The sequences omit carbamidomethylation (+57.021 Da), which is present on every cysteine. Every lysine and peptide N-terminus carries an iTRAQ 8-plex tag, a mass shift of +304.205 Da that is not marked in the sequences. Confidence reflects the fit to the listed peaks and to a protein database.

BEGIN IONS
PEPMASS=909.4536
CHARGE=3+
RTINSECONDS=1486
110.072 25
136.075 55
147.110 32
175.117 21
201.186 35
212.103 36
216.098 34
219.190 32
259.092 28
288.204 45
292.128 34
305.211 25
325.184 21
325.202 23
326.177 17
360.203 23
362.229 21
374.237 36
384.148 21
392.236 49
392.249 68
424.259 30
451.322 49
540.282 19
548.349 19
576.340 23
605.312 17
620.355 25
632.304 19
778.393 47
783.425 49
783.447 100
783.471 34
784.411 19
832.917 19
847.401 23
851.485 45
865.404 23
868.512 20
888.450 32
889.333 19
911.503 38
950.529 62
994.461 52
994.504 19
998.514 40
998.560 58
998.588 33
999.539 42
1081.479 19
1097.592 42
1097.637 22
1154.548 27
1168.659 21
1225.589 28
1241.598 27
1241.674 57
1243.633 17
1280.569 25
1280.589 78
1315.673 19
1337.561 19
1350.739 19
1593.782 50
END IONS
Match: SPSSDSESQAMFAVSQPNLVANR (prob. 0.99)
PTMs: only the fixed ones
Error: +3.9 ppm
Intensity explained: 29%
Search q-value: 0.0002
Source protein: acylaminoacyl-peptidase (Ahy_B02g060597, A0A445AJ02)
Residues: 45-67
Protein's organism: Arachis hypogaea
Measured neutral mass: 2725.339 Da
Residues whose order the peaks leave open: P2-S3, S4-D5, Q9-A10, M11-F12, V14-S15, P17-V20, A21-N22
Annotation:
175.12 y1
305.21 whole tag
325.18 internal-PNL
360.20 y3
392.25 b1
576.34 b3
778.39 b5
783.45 y7
847.40 b6-H2O
865.40 b6
911.50 y8
994.46 b7
1081.48 b8
1097.59 y10
1168.66 y11
1280.59 b10

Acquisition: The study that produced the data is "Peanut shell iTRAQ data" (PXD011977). The sample derives from Arachis hypogaea. Conditions of this sample: run type: fraction series; material: shell; extract: high-pH reversed-phase peptide fraction; itraq channels: mixed treatment conditions. Enzyme used for proteolysis: trypsin. The peptides were measured on TripleTOF 5600.